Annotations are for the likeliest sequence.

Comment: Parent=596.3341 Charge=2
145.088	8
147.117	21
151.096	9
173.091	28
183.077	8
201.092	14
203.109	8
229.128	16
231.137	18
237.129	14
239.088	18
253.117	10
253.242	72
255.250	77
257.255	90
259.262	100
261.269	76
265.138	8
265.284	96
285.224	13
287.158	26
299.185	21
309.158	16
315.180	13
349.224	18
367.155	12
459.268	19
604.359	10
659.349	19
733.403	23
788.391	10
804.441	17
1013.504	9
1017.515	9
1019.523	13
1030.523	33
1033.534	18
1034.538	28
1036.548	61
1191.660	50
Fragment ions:
459.268: y_4
659.349: y_6 +AE
788.391: y_7 +E
604.359: b_3 +[TMTpro]-VEA
733.403: b_4 +E
804.441: b_5 +A
1191.660: precursor
Call: [TMTpro]-VEAEAVNR (0.85)
Modifications: a TMTpro tag on the N-terminus; Chemical formula: C44[13C]7H87N13[15N]2O17; Calculated mass: 1190.6580 Da; Cleavages seen: 5 of 7; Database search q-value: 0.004; Species: Cricetulus griseus; Residues the ladder does not order: V6-R8

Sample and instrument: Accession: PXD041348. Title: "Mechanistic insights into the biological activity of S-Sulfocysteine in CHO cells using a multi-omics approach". Sample species: Cricetulus griseus. Peptides were produced with trypsin as the protease. The mass spectrometer used for acquisition was timsTOF Pro.